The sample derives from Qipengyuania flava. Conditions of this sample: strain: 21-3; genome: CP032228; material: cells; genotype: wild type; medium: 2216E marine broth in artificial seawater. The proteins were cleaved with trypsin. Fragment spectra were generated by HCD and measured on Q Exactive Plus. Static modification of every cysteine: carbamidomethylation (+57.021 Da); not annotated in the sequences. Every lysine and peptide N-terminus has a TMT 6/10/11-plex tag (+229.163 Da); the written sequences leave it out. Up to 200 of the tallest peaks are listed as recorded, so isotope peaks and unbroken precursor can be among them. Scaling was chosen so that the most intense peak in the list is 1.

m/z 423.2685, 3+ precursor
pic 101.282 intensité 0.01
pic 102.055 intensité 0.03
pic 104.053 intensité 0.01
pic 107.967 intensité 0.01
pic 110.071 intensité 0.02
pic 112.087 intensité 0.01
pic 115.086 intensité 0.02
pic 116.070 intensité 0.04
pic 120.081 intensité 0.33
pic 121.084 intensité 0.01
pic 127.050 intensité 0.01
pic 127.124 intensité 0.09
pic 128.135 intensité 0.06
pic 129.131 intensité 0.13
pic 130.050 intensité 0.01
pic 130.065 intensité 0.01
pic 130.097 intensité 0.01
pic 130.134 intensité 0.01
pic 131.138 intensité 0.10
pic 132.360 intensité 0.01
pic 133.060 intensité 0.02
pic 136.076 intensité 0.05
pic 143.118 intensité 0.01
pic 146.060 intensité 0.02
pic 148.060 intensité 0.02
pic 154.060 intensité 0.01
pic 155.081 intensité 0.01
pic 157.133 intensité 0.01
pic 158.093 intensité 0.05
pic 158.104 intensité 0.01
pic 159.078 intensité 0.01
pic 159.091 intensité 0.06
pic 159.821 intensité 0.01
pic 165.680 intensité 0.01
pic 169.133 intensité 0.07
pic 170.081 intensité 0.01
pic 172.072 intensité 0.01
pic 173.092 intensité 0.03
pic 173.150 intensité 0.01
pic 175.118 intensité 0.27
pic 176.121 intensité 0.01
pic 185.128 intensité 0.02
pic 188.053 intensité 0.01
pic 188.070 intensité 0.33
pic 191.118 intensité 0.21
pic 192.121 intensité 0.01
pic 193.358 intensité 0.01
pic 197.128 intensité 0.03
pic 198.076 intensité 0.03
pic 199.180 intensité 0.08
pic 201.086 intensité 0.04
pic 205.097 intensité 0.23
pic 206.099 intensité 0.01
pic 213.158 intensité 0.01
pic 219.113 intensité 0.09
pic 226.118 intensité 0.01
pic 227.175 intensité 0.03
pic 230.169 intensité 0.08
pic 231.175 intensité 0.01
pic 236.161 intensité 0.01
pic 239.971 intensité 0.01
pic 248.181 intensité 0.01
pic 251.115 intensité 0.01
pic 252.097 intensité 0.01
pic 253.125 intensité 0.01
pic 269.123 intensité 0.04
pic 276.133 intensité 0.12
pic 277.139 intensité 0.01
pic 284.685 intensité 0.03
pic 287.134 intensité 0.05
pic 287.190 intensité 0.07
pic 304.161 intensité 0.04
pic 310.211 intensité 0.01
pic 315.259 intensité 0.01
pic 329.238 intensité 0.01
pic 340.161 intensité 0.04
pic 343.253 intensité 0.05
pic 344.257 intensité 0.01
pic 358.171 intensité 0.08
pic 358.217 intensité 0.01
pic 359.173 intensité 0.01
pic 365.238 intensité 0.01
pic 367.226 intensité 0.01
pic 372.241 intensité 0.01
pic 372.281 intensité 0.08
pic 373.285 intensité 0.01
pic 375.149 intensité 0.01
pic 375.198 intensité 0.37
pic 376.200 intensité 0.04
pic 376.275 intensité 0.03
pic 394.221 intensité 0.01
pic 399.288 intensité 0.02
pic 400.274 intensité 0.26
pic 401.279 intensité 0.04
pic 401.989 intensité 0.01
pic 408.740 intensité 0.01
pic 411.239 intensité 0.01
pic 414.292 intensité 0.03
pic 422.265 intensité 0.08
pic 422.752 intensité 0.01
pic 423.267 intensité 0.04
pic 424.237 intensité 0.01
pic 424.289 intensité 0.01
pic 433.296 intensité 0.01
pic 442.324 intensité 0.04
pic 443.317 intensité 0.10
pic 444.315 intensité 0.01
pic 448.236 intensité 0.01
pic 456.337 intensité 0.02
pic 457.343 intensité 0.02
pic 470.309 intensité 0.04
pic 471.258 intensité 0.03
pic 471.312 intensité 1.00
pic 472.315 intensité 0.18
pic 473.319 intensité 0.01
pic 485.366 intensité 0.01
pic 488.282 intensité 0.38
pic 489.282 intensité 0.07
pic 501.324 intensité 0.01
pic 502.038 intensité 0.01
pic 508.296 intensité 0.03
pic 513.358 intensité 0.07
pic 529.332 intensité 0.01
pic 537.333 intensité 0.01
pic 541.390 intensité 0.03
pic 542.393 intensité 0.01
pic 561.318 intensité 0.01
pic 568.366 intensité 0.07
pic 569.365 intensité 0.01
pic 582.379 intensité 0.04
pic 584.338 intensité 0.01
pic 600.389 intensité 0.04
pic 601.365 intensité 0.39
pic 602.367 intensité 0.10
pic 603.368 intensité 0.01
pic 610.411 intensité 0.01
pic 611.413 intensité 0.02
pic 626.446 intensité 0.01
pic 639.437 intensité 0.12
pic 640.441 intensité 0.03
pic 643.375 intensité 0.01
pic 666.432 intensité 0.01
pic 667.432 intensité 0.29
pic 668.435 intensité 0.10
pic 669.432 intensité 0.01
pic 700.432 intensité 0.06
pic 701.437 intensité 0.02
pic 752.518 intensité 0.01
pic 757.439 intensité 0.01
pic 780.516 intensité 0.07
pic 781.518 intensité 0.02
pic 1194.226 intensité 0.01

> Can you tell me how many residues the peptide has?
It contains 10 residues.

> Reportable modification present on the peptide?
No, none to report.

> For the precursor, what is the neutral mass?
The expression (m/z − 1.00728) × 3 evaluates to 1266.784 Da.

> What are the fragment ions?
- 102.055: imm E
- 112.087: imm R-NH3
- 127.124: reporter
- 128.135: reporter
- 129.131: reporter
- 130.134: reporter
- 131.138: reporter
- 157.133: int(LA-CO)
- 158.093: y1-NH3
- 169.133: int(PV-CO)
- 173.092: int(AE-CO)
- 175.118: y1
- 176.121: y1 M+1
- 185.128: int(LA)
- 197.128: int(PV)
- 199.180: int(LI-CO)
- 201.086: int(AE)
- 213.158: int(VL)
- 227.175: int(LI)
- 230.169: tag ion
- 231.175: tag ion M+1
- 287.134: y2-NH3
- 287.190: b1
- 304.161: y2
- 310.211: int(PVL)
- 358.171: y3-NH3
- 359.173: y3-NH3 M+1
- 372.281: a2
- 373.285: a2 M+1
- 375.198: y3
- 376.200: y3 M+1
- 400.274: b2
- 401.279: b2 M+1
- 423.267: precursor 3+
- 443.317: a3
- 471.258: y4-NH3
- 471.312: b3
- 472.315: b3 M+1
- 473.319: b3 M+2
- 488.282: y4
- 489.282: y4 M+1
- 568.366: b4
- 569.365: b4 M+1
- 584.338: y5-NH3
- 601.365: y5
- 602.367: y5 M+1
- 603.368: y5 M+2
- 639.437: a5
- 640.441: a5 M+1
- 667.432: b5
- 668.435: b5 M+1
- 669.432: b5 M+2
- 700.432: y6
- 701.437: y6 M+1
- 752.518: a6
- 780.516: b6
- 781.518: b6 M+1

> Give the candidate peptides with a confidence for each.
GLAPVLIAER (confidence 0.99)

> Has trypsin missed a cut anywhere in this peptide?
No missed sites.

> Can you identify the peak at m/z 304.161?
m/z 304.161 is assigned as y2, that is, the last 2 residues (ER), charge 1+.